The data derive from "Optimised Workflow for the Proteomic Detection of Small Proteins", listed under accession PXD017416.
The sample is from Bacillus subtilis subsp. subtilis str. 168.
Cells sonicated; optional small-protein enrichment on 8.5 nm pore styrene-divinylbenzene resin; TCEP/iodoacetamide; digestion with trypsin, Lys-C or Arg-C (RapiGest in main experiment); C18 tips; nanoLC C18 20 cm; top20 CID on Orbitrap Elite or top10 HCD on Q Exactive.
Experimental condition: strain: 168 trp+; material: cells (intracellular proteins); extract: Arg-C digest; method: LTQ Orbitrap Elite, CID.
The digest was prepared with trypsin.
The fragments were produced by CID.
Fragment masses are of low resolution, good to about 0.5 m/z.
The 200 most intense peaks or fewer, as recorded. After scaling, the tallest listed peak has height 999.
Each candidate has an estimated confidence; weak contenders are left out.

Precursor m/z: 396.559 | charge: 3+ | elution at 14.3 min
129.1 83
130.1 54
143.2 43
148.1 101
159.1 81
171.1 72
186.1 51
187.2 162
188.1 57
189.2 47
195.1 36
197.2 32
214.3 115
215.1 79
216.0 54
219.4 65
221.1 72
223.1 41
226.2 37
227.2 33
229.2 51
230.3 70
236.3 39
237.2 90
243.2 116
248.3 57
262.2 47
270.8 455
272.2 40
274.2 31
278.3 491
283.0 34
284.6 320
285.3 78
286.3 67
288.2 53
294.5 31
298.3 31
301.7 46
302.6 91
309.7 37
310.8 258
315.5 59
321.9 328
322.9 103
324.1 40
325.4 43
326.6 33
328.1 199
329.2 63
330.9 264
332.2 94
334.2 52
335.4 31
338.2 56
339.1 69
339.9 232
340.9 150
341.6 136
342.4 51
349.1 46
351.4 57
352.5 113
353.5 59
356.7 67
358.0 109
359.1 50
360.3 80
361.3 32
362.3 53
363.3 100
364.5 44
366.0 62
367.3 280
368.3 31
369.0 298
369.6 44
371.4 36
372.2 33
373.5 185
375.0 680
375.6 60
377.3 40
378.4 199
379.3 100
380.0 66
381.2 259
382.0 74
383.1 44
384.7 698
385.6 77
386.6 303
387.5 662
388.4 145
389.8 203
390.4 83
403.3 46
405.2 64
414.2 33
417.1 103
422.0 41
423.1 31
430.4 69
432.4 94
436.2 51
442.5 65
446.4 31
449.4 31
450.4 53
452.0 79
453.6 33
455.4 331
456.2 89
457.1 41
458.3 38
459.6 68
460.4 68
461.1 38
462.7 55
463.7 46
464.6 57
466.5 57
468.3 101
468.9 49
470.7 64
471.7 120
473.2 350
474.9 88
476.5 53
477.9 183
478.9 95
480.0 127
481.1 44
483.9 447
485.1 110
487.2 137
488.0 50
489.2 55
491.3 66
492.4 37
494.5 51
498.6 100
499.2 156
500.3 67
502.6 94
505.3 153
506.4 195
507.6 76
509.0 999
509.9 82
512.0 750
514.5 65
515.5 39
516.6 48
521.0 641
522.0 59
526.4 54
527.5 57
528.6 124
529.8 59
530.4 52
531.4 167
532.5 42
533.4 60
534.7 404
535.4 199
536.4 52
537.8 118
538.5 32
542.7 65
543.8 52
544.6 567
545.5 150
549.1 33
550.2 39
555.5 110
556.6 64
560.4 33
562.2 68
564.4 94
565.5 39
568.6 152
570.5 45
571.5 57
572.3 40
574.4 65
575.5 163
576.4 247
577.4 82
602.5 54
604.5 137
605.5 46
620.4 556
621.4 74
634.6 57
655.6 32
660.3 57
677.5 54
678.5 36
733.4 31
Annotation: {"733.4": "y6", "367.3": "y6++", "509.0": "y9++ +NGL", "544.6": "y10++ +A", "171.1": "b2 +VA", "455.4": "b5 +NGL", "386.6": "b8++ +TSE", "456.2": "b5 M+1"}
Rank 1: VANGLTSERLK (confidence 0.90)
PTMs: none
Share of listed intensity explained: 11%
Cleavages seen: 4 of 10
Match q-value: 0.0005
Species: Bacillus subtilis